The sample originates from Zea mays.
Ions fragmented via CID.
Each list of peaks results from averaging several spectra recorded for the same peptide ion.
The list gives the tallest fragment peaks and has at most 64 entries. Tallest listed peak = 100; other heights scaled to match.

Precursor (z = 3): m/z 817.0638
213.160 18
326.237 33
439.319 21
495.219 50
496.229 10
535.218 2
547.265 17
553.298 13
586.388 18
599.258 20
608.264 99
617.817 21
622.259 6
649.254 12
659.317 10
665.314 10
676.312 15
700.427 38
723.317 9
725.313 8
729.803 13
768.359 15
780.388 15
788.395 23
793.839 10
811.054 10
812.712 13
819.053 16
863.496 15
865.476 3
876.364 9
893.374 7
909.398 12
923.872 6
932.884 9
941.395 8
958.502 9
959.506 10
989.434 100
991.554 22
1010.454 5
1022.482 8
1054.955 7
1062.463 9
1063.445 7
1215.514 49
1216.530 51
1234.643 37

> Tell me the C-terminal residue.
It is lysine (K).

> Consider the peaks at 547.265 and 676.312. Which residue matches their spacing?
A difference of 129.047 is observed; it matches glutamate (E), residue mass 129.043.

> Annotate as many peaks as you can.
547.265 y5+; 676.312 y6+ +E; 989.434 y9+ +PTD; 495.219 y9++; 1215.514 y11+ +PE; 608.264 y11++; 729.803 y13++ +NE; 793.839 y14++ +Q; 1062.463 y18++; 213.160 b2+ +VI; 326.237 b3+ +I; 439.319 b4+ +I; 586.388 b5+ +F; 700.427 b6+ +N; 863.496 b7+ +Y; 991.554 b8+ +Q; 1234.643 b10+ +NE; 599.258 y11-H2O++; 923.872 y16-NH3++; 811.054 p-H2O+++; 1216.530 y11+ 13C

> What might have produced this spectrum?
VIIIFNYQNEPEPTDEAAEEK 0.99

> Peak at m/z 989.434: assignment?
Ion y9+ is the peak at m/z 989.434: the last 9 residues (PTDEAAEEK), charge 1+.

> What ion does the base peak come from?
That peak, m/z 989.434, is y9+: the last 9 residues (PTDEAAEEK), charge 1+.

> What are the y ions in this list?
y5, y6, y9, y11, y13, y14 and y18.